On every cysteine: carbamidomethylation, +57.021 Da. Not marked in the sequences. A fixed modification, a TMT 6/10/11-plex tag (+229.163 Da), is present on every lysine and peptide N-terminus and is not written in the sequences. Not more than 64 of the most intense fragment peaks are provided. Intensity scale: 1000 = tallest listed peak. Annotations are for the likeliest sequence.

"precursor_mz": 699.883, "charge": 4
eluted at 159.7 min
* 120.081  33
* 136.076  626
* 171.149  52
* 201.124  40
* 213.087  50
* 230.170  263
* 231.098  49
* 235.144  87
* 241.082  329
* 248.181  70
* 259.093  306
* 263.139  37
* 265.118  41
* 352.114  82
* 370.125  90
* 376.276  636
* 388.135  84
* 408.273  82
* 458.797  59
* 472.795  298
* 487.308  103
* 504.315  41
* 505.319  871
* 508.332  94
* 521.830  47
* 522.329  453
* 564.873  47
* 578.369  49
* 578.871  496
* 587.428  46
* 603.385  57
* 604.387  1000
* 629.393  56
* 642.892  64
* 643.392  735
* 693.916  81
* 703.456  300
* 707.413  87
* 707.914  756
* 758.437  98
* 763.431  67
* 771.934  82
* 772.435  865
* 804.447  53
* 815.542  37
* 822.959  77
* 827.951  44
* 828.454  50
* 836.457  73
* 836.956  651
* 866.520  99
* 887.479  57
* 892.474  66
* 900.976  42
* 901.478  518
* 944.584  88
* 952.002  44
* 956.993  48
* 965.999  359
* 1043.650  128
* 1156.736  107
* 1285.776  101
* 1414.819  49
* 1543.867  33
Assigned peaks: [(376.28, "y1 +K"), (505.32, "y2 +E"), (604.39, "y3 +V"), (703.46, "y4 +V"), (866.52, "y5 +Y"), (587.43, "b1 +K"), (815.54, "b3 +VE"), (408.27, "b3(2+)"), (944.58, "b4 +E"), (472.80, "b4(2+)"), (1043.65, "b5 +V"), (522.33, "b5(2+)"), (1156.74, "b6 +L"), (578.87, "b6(2+)"), (1285.78, "b7 +E"), (643.39, "b7(2+)"), (1414.82, "b8 +E"), (707.91, "b8(2+)"), (1543.87, "b9 +E"), (772.44, "b9(2+)"), (836.96, "b10(2+) +E"), (901.48, "b11(2+) +E"), (966.00, "b12(2+) +E"), (487.31, "y2-H2O"), (763.43, "b9-H2O(2+)"), (827.95, "b10-H2O(2+)"), (892.47, "b11-H2O(2+)"), (956.99, "b12-H2O(2+)"), (231.10, "internal EE-CO"), (235.14, "internal YV-CO"), (241.08, "internal EE-H2O"), (259.09, "internal EE"), (263.14, "internal YV"), (370.13, "internal EEE-H2O"), (388.14, "internal EEE"), (136.08, "immonium Y"), (230.17, "intact tag"), (828.45, "b10-H2O(2+)+i")]
Peptide: KVEEVLEEEEEEYVVEK, 99%
Chemical formula: C116[13C]12H205N22[15N]3O43 | Explained intensity: 87% | Bonds covered: 15 of 16 | Protein match: Chromobox protein homolog 1 (CBX1, P83916) | Location: 9-25 | Taxon: Homo sapiens | Precursor neutral mass: 2795.503 Da

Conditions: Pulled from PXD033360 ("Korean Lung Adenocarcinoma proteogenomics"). The sample is from Homo sapiens. Experimental condition: material: lung tissue; clinical group: never-smoker lung adenocarcinoma without EGFR or ALK alteration; extract: tryptic peptides, high-pH reversed-phase fraction, global proteome; fraction: 11. Proteins were proteolysed with trypsin. The measurements used Q Exactive as the mass spectrometer and HCD for fragmentation.